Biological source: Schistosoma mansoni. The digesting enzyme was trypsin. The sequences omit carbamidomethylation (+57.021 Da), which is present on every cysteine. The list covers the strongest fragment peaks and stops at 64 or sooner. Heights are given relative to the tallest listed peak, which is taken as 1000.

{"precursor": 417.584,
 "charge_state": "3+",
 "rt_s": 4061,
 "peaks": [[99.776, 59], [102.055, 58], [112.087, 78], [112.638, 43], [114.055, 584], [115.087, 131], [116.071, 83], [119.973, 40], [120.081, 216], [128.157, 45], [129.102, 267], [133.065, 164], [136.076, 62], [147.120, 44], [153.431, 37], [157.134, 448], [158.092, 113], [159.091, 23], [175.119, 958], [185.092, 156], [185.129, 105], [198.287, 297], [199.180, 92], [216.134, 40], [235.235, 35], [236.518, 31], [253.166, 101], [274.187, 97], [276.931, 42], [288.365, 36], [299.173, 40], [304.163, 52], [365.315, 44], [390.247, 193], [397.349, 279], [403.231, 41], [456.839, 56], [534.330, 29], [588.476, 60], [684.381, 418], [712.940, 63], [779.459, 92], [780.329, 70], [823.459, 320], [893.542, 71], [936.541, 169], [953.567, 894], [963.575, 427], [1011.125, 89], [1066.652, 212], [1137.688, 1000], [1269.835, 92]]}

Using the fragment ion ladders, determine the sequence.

At charge 3+, a precursor m/z of 417.584 gives a neutral mass of 1249.730 Da.

Here is the y series, read from the C-terminus and starting from water plus a proton (19.018):
y1 175.119: +156.101 = R
y3 390.247: +215.128 = a gap that may be K + S (this step gives no order)
y5 684.381: +294.134 = maybe F + F
y7 953.567: +269.186 = a gap that may be L/I + R (this step gives no order)
y8 1066.652: +113.085 = L/I
y9 1137.688: +71.036 = A
The gap from the last y ion to the whole peptide (MH+) is 113.05, which corresponds to A with the terminal +42.01

Start at 1.007 (a proton) and follow the b series from the N-terminus:
b1 114.055: +113.048 = A with the terminal +42.01
b2 185.092: +71.037 = A

Partial sequence: (+42.01)-AAL<gap 269.186><gap 294.134><gap 215.128>R. L is written for L/I.

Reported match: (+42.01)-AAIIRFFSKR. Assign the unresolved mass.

269.186 Da is IR, whose residues add up to 269.185.
294.134 Da is FF, whose residues add up to 294.137.
215.128 Da is SK, whose residues add up to 215.127.
Total: 1249.730 Da calculated, 1249.730 Da from the precursor.

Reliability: 0.99
Annotated peaks:
- 175.119: y1
- 390.247: y3
- 684.381: y5
- 953.567: y7
- 1066.652: y8
- 1137.688: y9
- 114.055: b1
- 185.092: b2
- 158.092: y1-NH3
- 823.459: y6-NH3
- 936.541: y7-NH3
- 157.134: internal AI-CO
- 185.129: internal AI
- 216.134: internal SK
- 112.087: R-NH3 immonium
- 120.081: F immonium